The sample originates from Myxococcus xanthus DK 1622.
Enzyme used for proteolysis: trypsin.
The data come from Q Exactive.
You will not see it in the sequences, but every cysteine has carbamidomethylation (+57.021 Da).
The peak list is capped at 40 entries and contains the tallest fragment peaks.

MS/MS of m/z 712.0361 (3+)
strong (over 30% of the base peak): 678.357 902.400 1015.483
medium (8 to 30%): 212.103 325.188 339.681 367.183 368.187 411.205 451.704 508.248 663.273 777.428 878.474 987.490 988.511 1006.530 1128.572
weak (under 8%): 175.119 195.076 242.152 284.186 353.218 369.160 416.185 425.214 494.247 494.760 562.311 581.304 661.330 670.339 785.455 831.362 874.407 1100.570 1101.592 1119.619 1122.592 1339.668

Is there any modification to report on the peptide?
No, none to report.

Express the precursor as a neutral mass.
By the relation M = (m/z − 1.00728) × 3, M is 2133.086 Da.

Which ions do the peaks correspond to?
175.119 = y1 +R; 425.214 = y3 +YS; 581.304 = y5 +GV; 678.357 = y6 +P; 339.681 = y6^2; 777.428 = y7 +V; 878.474 = y8 +T; 1006.530 = y9 +Q; 1119.619 = y10 +L; 663.273 = b5; 831.362 = b7 +PA; 416.185 = b7^2; 902.400 = b8 +A; 451.704 = b8^2; 1015.483 = b9 +I; 508.248 = b9^2; 1128.572 = b10 +L; 661.330 = y6-17; 494.760 = y9-18^2; 1339.668 = b12-18; 670.339 = b12-18^2; 874.407 = a8; 987.490 = a9; 1100.570 = a10; 242.152 = int. LQ; 353.218 = int. PAAI

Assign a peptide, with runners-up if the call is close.
FERDDPAAILQTVPGVYSR
Chance of being right: 99%